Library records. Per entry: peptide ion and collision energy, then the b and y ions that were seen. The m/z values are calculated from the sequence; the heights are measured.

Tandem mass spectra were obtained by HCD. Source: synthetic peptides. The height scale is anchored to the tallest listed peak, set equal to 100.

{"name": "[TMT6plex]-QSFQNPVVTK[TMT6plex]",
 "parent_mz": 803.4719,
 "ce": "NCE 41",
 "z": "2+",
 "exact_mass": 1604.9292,
 "peakList": [[358.229, 97, "b1"], [376.276, 63, "y1"], [445.261, 83, "b2"], [477.323, 80, "y2"], [576.392, 58, "y3"], [592.329, 50, "b3"], [675.460, 8, "y4"], [720.388, 73, "b4"], [772.513, 72, "y5"], [834.431, 100, "b5"], [886.556, 16, "y6"], [931.484, 18, "b6"], [1014.615, 2, "y7"], [1030.552, 19, "b7"], [1129.620, 5, "b8"], [1248.715, 4, "y9"]]}

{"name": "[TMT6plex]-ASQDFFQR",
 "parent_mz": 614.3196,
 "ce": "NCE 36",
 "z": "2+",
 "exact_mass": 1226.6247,
 "peakList": [[175.119, 26, "y1"], [301.207, 10, "b1"], [303.178, 3, "y2"], [388.239, 7, "b2"], [450.246, 4, "y3"], [516.298, 8, "b3"], [597.314, 62, "y4"], [631.325, 100, "b4"], [712.341, 5, "y5"], [778.393, 39, "b5"], [840.400, 3, "y6"], [925.462, 16, "b6"], [927.432, 15, "y7"]]}

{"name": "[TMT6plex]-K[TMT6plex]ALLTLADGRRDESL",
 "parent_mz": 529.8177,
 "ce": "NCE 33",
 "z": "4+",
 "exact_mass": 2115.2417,
 "peakList": [[132.102, 5, "y1"], [219.134, 2, "y2"], [294.218, 4, "b1++"], [329.736, 3, "b2++"], [386.278, 7, "b3++"], [416.717, 100, "y7++"], [442.820, 7, "b4++"], [474.231, 1, "y8++"], [493.344, 17, "b5++"], [549.886, 8, "b6++"], [585.405, 5, "b7++"], [616.815, 2, "y11++"], [642.918, 66, "b8++"], [673.357, 5, "y12++"], [765.418, 2, "y14++"]]}

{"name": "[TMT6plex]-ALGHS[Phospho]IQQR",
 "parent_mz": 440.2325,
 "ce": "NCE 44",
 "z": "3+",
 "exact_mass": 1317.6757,
 "peakList": [[175.119, 58, "y1"], [301.207, 57, "b1"], [303.178, 12, "y2"], [304.690, 9, "b4++"], [414.291, 48, "b2"], [431.236, 21, "y3"], [471.313, 100, "b3"], [544.320, 17, "y4"], [608.372, 3, "b4"]]}

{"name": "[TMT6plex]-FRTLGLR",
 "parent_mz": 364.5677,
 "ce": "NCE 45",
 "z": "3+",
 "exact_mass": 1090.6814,
 "peakList": [[175.119, 100, "y1"], [267.173, 14, "b2++"], [288.203, 7, "y2"], [317.697, 5, "b3++"], [345.224, 41, "y3"], [358.232, 1, "y6++"], [374.239, 1, "b4++"], [377.239, 27, "b1"], [402.750, 2, "b5++"], [458.309, 19, "y4"], [559.356, 15, "y5"]]}

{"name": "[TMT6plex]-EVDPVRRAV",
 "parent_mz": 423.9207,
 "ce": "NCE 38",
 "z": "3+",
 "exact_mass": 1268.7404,
 "peakList": [[118.086, 2, "y1"], [251.166, 2, "y4++"], [300.701, 5, "y5++"], [345.224, 3, "y3"], [349.227, 100, "y6++"], [359.213, 28, "b1"], [406.741, 1, "y7++"], [456.275, 2, "y8++"], [458.281, 16, "b2"], [501.326, 9, "y4"], [573.308, 79, "b3"]]}

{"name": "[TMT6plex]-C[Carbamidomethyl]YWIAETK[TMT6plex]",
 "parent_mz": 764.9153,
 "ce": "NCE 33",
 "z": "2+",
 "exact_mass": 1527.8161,
 "peakList": [[376.276, 39, "y1"], [390.201, 82, "b1"], [477.323, 63, "y2"], [553.264, 63, "b2"], [606.366, 36, "y3"], [677.403, 100, "y4"], [739.344, 82, "b3"], [790.487, 58, "y5"], [852.428, 55, "b4"], [923.465, 27, "b5"], [976.567, 31, "y6"], [1052.507, 26, "b6"], [1139.630, 26, "y7"], [1153.555, 7, "b7"]]}

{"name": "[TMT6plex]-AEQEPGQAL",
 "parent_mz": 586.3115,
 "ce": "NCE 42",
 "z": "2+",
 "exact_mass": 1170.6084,
 "peakList": [[132.102, 18, "y1"], [203.139, 13, "y2"], [301.207, 17, "b1"], [430.250, 39, "b2"], [485.272, 4, "y5"], [558.308, 61, "b3"], [687.351, 100, "b4"], [784.404, 4, "b5"], [841.425, 17, "b6"], [969.484, 4, "b7"]]}

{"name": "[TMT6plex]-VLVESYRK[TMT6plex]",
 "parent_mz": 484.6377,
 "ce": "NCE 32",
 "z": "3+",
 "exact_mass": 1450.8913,
 "peakList": [[266.692, 2, "y2++"], [329.239, 17, "b1"], [348.224, 5, "y3++"], [376.276, 44, "y1"], [391.740, 100, "y4++"], [442.323, 31, "b2"], [456.261, 2, "y5++"], [505.795, 7, "y6++"], [538.819, 12, "b7++"], [541.391, 32, "b3"], [562.337, 33, "y7++"], [670.434, 57, "b4"], [757.466, 16, "b5"], [911.515, 3, "y5"], [920.529, 2, "b6"], [1010.583, 4, "y6"]]}

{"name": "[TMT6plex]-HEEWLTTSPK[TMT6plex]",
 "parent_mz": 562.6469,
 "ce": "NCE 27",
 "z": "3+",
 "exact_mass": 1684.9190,
 "peakList": [[237.168, 29, "y2++"], [280.684, 9, "y3++"], [313.161, 4, "b3++"], [331.208, 1, "y4++"], [367.229, 2, "b1"], [376.276, 11, "y1"], [381.732, 1, "y5++"], [406.200, 52, "b4++"], [462.742, 38, "b5++"], [473.328, 100, "y2"], [496.272, 3, "b2"], [513.266, 18, "b6++"], [560.361, 27, "y3"], [563.790, 2, "b7++"], [625.314, 14, "b3"], [661.408, 19, "y4"], [762.456, 15, "y5"], [811.394, 16, "b4"], [875.540, 1, "y6"], [924.478, 10, "b5"], [1025.525, 3, "b6"]]}

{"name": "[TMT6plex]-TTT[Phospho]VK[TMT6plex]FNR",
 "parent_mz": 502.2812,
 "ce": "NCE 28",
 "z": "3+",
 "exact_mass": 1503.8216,
 "peakList": [[175.119, 30, "y1"], [289.162, 9, "y2"], [331.218, 8, "b1"], [397.248, 29, "y4++"], [432.266, 4, "b2"], [436.230, 11, "y3"], [446.782, 100, "y5++"], [535.307, 19, "b5++"], [608.841, 12, "b6++"], [665.862, 18, "b7++"]]}